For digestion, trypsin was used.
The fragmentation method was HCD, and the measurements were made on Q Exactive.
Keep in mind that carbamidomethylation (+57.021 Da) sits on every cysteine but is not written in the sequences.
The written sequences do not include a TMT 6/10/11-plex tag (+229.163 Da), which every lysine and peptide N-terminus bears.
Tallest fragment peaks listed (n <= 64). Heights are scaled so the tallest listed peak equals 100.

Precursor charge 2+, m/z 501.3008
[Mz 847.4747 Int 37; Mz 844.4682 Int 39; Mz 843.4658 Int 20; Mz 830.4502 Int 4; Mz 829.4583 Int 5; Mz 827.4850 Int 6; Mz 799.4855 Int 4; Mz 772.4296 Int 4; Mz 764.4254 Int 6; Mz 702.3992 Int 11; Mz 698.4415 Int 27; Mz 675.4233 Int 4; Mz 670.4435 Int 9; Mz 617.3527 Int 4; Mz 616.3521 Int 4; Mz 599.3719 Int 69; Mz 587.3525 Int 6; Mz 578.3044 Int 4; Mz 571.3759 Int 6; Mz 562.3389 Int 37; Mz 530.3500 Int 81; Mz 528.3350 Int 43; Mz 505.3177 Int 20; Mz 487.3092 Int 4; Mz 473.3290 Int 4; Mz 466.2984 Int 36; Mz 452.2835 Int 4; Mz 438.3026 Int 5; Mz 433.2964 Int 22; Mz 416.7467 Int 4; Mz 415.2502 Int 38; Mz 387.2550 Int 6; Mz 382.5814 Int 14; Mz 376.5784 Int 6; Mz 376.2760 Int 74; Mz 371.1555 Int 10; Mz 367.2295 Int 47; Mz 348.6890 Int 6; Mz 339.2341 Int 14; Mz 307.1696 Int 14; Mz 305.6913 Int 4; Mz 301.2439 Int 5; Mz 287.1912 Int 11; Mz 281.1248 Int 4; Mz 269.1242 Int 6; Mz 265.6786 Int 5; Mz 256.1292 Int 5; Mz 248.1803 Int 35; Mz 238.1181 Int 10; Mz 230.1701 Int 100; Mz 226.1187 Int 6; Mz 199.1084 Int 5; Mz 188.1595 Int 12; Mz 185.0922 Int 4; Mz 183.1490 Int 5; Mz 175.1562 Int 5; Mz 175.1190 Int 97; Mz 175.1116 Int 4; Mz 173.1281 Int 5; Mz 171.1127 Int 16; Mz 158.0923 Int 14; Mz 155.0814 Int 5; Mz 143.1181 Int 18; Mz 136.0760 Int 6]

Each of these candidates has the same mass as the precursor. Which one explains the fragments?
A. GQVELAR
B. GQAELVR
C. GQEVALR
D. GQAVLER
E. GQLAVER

E; GQLAVER. Matched ions (b and y): 5 for A, 5 for B, 5 for C, 6 for D and 8 for E.

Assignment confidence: secure, 98%
Fragment annotation:
175.1190: y1
587.3525: y5
287.1912: b1
415.2502: b2
528.3350: b3
599.3719: b4
698.4415: b5
827.4850: b6
158.0923: y1-17
387.2550: a2
571.3759: a4
670.4435: a5
799.4855: a6
230.1701: whole tag